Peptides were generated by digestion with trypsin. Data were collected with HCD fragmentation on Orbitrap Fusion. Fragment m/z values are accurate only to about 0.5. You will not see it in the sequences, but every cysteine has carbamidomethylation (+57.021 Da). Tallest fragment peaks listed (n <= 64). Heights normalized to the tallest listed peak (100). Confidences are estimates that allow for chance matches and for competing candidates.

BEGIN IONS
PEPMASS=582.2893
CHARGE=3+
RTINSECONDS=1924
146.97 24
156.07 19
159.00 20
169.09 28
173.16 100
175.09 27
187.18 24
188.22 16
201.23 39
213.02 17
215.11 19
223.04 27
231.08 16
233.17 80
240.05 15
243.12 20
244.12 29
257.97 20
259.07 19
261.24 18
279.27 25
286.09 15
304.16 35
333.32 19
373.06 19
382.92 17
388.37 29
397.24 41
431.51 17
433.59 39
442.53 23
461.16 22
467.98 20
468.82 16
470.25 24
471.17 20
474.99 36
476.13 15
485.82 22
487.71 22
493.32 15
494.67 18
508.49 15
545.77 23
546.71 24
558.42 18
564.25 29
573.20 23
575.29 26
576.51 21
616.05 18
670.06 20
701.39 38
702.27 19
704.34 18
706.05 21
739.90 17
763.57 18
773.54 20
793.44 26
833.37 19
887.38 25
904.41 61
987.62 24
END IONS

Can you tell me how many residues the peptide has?
Residue count: 15.

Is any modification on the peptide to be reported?
Yes, record oxidation on M8.

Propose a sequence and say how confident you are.
SLGEQDQM[+15.9949]TLRPPEK 99%

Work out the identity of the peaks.
146.97 y1+, 173.16 a2+, 201.23 b2+, 470.25 y4+, 494.67 y8++ or b9-H2O++, 558.42 y9++, 616.05 y10++, 987.62 y8+

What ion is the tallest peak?
Identity of m/z 173.16: a2+ - the first 2 residues (SL), charge 1+, minus CO.

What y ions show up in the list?
y1, y4, y8, y9 and y10.

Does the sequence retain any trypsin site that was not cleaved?
Count: 0.